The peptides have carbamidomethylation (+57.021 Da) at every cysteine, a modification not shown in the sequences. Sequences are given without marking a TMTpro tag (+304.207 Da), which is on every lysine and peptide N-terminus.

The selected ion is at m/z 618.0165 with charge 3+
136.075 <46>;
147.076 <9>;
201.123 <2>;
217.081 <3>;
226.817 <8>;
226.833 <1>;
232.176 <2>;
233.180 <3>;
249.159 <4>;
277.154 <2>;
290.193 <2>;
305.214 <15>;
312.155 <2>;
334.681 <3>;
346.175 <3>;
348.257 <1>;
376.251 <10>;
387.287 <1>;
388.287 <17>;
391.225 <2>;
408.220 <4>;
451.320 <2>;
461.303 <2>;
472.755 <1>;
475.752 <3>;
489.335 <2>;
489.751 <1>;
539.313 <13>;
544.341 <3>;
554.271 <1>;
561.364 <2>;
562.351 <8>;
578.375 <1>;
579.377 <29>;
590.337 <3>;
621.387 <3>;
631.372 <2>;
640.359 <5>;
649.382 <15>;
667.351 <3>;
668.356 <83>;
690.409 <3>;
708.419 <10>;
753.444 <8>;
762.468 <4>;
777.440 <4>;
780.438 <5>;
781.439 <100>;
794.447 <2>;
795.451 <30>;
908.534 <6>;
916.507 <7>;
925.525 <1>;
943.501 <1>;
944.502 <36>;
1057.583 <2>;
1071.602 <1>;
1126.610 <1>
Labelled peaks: {"147.08": "y1+ +Q", "579.38": "y2+ +K", "290.19": "y2++", "708.42": "y3+ +E", "795.45": "y4+ +S", "908.53": "y5+ +L", "1071.60": "y6+ +Y", "376.25": "b1+ +A", "539.31": "b2+ +Y", "668.36": "b3+ +E", "781.44": "b4+ +L", "944.50": "b5+ +Y", "1057.58": "b6+ +L", "561.36": "y2-H2O+", "562.35": "y2-NH3+", "690.41": "y3-H2O+", "777.44": "y4-H2O+", "1126.61": "b7-H2O+", "348.26": "a1+", "640.36": "a3+", "753.44": "a4+", "916.51": "a5+", "201.12": "internal-LS", "217.08": "internal-SE", "249.16": "internal-LY-CO", "277.15": "internal-LY", "631.37": "internal-SEK-H2O", "649.38": "internal-SEK", "762.47": "internal-LSEK", "136.08": "imm. Y", "305.21": "whole tag"}
Match: AYELYLSEKQ
Chance of being right: 99%
Theoretical neutral mass: 1851.0275 Da
Error: +0.1 ppm
Matched intensity: 85%
Backbone bonds with an ion: 9 of 9
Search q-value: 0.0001
Order not fixed by the main ion series: none

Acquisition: Proteins were subjected to digestion with trypsin. Data acquired on Orbitrap Fusion Lumos.